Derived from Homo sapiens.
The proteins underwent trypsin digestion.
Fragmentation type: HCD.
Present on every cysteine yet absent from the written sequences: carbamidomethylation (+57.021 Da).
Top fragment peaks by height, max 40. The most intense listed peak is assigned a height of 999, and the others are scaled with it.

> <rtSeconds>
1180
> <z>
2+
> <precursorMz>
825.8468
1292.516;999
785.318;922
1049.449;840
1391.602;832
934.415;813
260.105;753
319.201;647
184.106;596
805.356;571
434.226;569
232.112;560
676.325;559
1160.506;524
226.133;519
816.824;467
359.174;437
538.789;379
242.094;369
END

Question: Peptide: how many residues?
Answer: Peptide length = 14 residues.

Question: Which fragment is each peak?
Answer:
1292.516: y11
1049.449: y9
1391.602: y12
934.415: y8
260.105: b2
319.201: y3
805.356: y7
434.226: y4
232.112: a2
676.325: y6
359.174: b3
242.094: b2-H2O

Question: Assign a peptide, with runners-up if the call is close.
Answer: QMVNEDEENQDTAK (0.99)

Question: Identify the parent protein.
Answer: Nexilin (NEXN, Q0ZGT2), residues 287 to 300.

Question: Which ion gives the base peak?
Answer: The signal at m/z 1292.516 corresponds to y11, namely the last 11 residues (NEDEENQDTAK), charge 1+.

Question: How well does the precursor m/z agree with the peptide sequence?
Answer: By calculation the m/z is 825.8492, which means an error of -2.9 ppm.